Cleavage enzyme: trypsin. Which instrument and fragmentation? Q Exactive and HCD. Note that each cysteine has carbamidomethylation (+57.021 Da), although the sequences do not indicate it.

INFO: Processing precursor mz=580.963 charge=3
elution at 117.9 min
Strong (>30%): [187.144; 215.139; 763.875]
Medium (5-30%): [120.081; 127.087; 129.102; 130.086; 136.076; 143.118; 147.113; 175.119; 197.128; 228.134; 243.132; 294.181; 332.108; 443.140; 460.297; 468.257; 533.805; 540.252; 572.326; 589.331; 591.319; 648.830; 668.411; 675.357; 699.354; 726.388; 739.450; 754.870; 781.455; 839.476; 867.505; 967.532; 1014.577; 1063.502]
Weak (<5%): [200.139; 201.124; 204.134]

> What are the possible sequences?
TLETDDVQLHEATLR
ID confidence: 99%

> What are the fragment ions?
175.12 y(1), 187.14 a(2), 197.13 b(2)-H2O, 200.14 int. VQ-CO, 215.14 b(2), 228.13 int. VQ, 243.13 int. LE, 332.11 int. TDD, 533.81 y(9)^2+, 589.33 y(5), 591.32 y(10)^2+, 648.83 y(11)^2+, 699.35 y(12)^2+, 726.39 y(6), 754.87 y(13)-H2O^2+, 763.88 y(13)^2+, 839.48 y(7), 967.53 y(8)
Probable second peptide in the scan: RPTSLLAQFK, charge 2, m/z 580.84; its peaks: 147.11 y(1), 294.18 y(2), 668.41 b(6), 739.45 b(7), 867.51 b(8), 1014.58 b(9)